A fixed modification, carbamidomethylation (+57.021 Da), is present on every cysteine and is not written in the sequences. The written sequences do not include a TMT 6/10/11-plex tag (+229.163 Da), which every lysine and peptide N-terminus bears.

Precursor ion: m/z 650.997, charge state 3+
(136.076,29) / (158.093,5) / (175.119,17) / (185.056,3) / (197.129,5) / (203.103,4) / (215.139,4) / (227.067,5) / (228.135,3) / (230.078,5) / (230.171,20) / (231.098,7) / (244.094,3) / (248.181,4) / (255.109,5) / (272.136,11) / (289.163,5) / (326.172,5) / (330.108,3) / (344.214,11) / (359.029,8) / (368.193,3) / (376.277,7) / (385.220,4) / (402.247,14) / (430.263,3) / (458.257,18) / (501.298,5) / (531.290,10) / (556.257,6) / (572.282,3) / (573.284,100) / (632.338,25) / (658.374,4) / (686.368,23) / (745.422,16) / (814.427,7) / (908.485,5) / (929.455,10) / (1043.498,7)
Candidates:
  NNDLQDNYLTELNR [high]
PTMs: only the fixed ones
Formula: C79[13C]4H132N23[15N]O30
Calculated mass: 1949.9646 Da
Explained intensity: 88%
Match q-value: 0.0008
Neutral mass: 1949.969 Da
Ion assignments: y1 +R (175.119), y2 +N (289.163), y3 +L (402.247), y4 +E (531.290), y5 +T (632.338), y6 +L (745.422), y7 +Y (908.485), b1 +N (344.214), b2 +N (458.257), b3 +D (573.284), b4 +L (686.368), b5 +Q (814.427), b6 +D (929.455), b7 +N (1043.498), y1-NH3 (158.093), y2-NH3 (272.136), y3-NH3 (385.220), b3-NH3 (556.257), a2 (430.263), a4 (658.374), int LT-H2O (197.129), int TE-CO (203.103), int LT (215.139), int LN (228.135), int ND (230.078), int TE (231.098), int QD (244.094), immonium Y (136.076), cleaved tag (230.171)

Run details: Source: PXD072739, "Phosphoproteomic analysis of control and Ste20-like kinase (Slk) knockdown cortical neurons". Derived from Mus musculus. The sample: material: cultured cortical neurons; time: 14-15 days in vitro; medium: Basal Medium Eagle with B-27, FBS, glucose, L-glutamine; extract: phosphopeptide enrichment; mixed conditions: control vector (channels 126-128C) and Slk knockdown shRNA (channels 129N-131). Proteolysis: trypsin. Instrument: Q Exactive (fragmentation by HCD).